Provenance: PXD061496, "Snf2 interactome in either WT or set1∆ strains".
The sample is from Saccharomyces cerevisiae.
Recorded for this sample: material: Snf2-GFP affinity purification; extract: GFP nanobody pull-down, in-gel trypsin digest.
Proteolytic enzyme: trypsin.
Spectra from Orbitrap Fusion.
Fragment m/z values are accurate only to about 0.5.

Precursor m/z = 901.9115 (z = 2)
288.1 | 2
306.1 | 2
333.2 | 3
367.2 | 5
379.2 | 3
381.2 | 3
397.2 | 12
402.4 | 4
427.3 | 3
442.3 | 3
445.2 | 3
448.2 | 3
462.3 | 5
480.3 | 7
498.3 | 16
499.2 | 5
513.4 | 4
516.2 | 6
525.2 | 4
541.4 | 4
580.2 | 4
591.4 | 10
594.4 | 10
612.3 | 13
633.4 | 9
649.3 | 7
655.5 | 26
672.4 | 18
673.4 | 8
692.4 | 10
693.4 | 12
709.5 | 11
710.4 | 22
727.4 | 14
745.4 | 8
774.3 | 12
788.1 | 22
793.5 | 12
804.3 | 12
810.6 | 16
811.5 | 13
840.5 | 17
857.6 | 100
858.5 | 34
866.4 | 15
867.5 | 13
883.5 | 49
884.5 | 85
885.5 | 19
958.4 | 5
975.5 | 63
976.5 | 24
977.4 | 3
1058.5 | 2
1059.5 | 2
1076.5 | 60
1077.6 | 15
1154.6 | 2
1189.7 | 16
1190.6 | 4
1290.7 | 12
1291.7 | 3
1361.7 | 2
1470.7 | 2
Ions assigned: y2 +E(+57.02)K = 333.2; y3 +D = 448.2; y5 +SN = 649.3; y8 +PND = 975.5; y9 +T = 1076.5; y10 +L = 1189.7; y11 +T = 1290.7; y12 +A = 1361.7; b4 = 442.3; b5 +A = 513.4; b7 +TL = 727.4; b11 = 1154.6; b14 +SND = 1470.7; y8-NH3 = 958.4; y9-H2O = 1058.5; y12-H2O 2+ = 672.4; b7-H2O = 709.5; b7-NH3 = 710.4; b8-H2O = 810.6; y8 isotope = 976.5; y9 isotope = 1077.6; y10 isotope = 1190.6; y11 isotope = 1291.7
Rank 1: VNNNATLTPNDSNDE(+57.02)K [more likely than not, 65%]; alternatively VNNNATLTPNDSND(+57.02)EK [less likely, 5%]
The peaks do not settle the modification site.